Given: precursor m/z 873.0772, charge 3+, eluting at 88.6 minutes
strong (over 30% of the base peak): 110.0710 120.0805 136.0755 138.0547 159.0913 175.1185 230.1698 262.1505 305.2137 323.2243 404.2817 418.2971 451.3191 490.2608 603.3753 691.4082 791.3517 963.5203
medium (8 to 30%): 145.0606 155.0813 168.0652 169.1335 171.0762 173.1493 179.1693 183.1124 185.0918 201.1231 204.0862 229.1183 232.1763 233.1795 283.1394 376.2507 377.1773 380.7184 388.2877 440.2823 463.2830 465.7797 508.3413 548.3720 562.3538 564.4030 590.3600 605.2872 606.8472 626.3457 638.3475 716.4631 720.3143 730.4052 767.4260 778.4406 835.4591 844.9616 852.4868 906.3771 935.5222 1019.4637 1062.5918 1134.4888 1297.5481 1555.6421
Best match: (+304.21)-VWTSGQVEEYDLDADDIN(+0.98)SR
Estimated probability: 99%
Modified residues: a TMTpro tag on the N-terminus and deamidation on N18; Molecular formula: C106[13C]7H170N26[15N]2O43; Calculated mass: 2616.2152 Da; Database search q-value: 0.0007; Organism: Homo sapiens
Fragment ions: Y immonium 136.0755, internal-SG 145.0606, W immonium 159.0913, y(1) 175.1185, internal-VE-28 201.1231, internal-VE 229.1183, y(2) 262.1505, tag ion 305.2137, y(3) 377.1773, b(1) 404.2817, y(4) 490.2608, b(2) 590.3600, y(5) 605.2872, b(3) 691.4082, y(6) 720.3143, b(4) 778.4406, y(7) 791.3517, b(5) 835.4591, y(8) 906.3771, a(6) 935.5222, b(6) 963.5203, y(9) 1019.4637, b(7) 1062.5918, y(10) 1134.4888, y(11) 1297.5481, y(13) 1555.6421

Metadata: The sample material stems from Homo sapiens. Proteins were subjected to digestion with trypsin. MS instrument: Orbitrap Exploris 480 | fragmentation: HCD.